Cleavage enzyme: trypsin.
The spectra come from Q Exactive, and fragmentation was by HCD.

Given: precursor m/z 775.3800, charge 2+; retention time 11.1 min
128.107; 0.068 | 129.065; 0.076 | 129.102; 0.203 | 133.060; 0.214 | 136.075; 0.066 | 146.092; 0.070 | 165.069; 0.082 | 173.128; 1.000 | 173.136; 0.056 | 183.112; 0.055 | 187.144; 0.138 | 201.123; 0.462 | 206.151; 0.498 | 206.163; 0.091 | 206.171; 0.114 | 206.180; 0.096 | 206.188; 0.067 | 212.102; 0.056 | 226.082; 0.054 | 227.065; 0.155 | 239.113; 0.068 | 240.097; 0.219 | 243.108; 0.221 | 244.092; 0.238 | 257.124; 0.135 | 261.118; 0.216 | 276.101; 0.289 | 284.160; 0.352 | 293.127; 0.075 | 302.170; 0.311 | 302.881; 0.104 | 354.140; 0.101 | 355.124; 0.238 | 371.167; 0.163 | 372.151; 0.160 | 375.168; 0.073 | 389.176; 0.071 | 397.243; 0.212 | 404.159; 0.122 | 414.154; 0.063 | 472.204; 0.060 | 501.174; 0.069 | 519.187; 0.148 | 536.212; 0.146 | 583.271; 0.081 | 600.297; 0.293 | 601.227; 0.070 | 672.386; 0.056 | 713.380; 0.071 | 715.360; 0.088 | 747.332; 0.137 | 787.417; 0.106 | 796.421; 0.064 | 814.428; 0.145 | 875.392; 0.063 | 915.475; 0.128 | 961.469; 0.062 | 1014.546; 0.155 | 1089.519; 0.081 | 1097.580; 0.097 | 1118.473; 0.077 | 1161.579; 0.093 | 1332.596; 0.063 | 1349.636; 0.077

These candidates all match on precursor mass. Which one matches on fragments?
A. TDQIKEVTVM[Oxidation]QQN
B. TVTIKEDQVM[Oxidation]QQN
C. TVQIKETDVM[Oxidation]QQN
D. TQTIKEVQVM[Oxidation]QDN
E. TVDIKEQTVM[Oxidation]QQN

TVTIKEDQVM[Oxidation]QQN, listed as B. Matches (b and y ions) = 9 for A, 12 for B, 9 for C, 1 for D and 10 for E.

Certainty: 99%
Fragment matches: [(133.060, "y1+"), (173.128, "a2+"), (183.112, "b2-H2O+"), (201.123, "b2+"), (243.108, "y2-H2O+"), (244.092, "y2-NH3+"), (257.124, "int(QQ)"), (261.118, "y2+"), (276.101, "int(M[Oxidation]Q)"), (284.160, "b3-H2O+"), (302.170, "b3+"), (371.167, "y3-H2O+"), (372.151, "y3-NH3+"), (375.168, "int(QVM[Oxidation])"), (389.176, "y3+"), (397.243, "b4-H2O+"), (404.159, "int(M[Oxidation]QQ)"), (472.204, "int(EDQV)"), (519.187, "y4-NH3+"), (536.212, "y4+"), (672.386, "b6+"), (787.417, "b7+"), (915.475, "b8+"), (1014.546, "b9+"), (1097.580, "b10-CH4SO+"), (1118.473, "y9-NH3+"), (1161.579, "b10+"), (1332.596, "y11-NH3+"), (1349.636, "y11+")]